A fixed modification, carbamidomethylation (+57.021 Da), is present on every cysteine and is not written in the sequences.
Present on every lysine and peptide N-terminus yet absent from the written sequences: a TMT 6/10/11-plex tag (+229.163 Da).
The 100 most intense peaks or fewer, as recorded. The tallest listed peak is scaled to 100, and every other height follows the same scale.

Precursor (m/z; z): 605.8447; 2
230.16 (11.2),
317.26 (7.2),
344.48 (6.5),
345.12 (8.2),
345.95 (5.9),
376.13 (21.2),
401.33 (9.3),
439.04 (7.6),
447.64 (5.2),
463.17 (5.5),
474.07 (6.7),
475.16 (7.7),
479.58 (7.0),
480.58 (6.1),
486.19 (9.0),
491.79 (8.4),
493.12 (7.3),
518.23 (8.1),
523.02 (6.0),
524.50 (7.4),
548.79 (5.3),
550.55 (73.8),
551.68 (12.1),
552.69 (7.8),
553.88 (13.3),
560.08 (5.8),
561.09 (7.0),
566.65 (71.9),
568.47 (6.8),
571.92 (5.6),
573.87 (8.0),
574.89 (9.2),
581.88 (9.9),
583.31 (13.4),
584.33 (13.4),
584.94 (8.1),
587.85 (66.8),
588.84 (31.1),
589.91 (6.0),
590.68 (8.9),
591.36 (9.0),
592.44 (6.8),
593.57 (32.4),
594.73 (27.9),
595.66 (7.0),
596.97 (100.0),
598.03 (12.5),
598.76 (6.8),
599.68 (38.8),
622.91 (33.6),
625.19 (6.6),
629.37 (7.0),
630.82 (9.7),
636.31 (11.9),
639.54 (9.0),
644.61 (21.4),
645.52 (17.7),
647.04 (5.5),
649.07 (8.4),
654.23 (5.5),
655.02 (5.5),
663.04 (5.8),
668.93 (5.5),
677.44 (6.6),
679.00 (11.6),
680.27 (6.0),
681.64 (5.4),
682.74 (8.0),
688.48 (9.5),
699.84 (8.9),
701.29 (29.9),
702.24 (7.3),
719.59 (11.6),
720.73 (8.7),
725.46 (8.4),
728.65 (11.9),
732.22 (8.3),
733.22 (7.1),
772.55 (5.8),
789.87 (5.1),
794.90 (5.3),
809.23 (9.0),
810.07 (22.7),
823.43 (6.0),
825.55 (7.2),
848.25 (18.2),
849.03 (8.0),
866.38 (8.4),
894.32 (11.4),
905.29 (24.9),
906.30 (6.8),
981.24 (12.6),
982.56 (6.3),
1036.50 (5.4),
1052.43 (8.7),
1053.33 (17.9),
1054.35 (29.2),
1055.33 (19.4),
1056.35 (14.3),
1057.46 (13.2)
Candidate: SASLLFGMR
Confidence: 98%
Modified residues: only the fixed ones; Formula: C51[13C]4H92N13[15N]O14S; Precursor error: +0.5 ppm; Matched intensity: 19%; Cleavages seen: 7 of 8; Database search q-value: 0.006; Measured neutral mass: 1209.675 Da; Order not shown by the fragments: A2-S3
Assigned peaks: 596.97 prec-H2O 2+; 622.91 y5; 701.29 b5; 905.29 b7; 848.25 b6; 894.32 y8; 475.16 b3; 702.24 b5 iso1; 493.12 y4-NH3; 906.30 b7 iso1; 1036.50 b8

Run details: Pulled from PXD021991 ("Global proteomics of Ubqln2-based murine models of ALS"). Species listed for the study: Homo sapiens and Mus musculus. The study asks how loss or mutation of the proteasome shuttle UBQLN2, linked to familial ALS/FTD, changes the proteome of mouse neural tissue. This dataset is one TMT10-plex of hippocampus from Ubqln2 knockout and wild-type littermate male mice. It was split into 12 high-pH reversed-phase fractions, each analysed by SPS-MS3. Enzyme: trypsin. Peptide fragmentation: CID. The fragment scans are low resolution (about ±0.5 m/z).